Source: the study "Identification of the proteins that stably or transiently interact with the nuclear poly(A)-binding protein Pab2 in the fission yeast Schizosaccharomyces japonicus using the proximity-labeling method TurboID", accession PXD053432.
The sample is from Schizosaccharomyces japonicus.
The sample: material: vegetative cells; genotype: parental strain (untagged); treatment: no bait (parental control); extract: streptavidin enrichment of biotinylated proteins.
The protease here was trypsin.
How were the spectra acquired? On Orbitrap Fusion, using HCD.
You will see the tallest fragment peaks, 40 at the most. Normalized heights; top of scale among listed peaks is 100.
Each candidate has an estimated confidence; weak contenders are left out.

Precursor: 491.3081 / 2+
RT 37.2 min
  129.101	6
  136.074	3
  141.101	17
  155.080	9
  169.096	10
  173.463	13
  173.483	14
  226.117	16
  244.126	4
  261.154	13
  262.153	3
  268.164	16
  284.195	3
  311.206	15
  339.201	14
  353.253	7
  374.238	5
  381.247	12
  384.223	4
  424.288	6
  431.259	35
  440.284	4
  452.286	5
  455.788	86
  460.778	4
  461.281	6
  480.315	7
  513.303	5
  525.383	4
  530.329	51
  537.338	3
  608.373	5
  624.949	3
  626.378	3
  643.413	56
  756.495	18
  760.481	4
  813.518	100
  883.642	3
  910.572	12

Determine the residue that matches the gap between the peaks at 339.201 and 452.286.
Measured gap 113.085 versus residue mass 113.084: a match to leucine or isoleucine (L/I).

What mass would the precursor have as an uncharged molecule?
980.602 Da, obtained as 2 × (m/z − 1.00728).

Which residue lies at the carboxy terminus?
Lysine [K].

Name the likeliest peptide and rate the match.
#1 APGLIVGLNK (very strong, 99%)

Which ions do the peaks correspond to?
261.154 (y2), 374.238 (y3), 431.259 (y4), 530.329 (y5), 643.413 (y6), 756.495 (y7), 813.518 (y8), 910.572 (y9), 455.788 (y9^2), 169.096 (b2), 226.117 (b3), 339.201 (b4), 452.286 (b5), 608.373 (b7), 129.101 (y1-18), 244.126 (y2-17), 513.303 (y5-17), 626.378 (y6-17), 141.101 (a2), 311.206 (a4), 424.288 (a5), 155.080 (internal PG), 268.164 (internal PGL), 284.195 (internal GLI), 381.247 (internal PGLI), 384.223 (internal VGLN), 480.315 (internal PGLIV), 537.338 (internal PGLIVG)

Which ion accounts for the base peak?
For m/z 813.518, the assignment is y8: the last 8 residues (GLIVGLNK), charge 1+.

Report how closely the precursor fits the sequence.
Since the calculated m/z is 491.3082, the error works out to -0.2 ppm.

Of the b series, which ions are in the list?
b2, b3, b4, b5 and b7.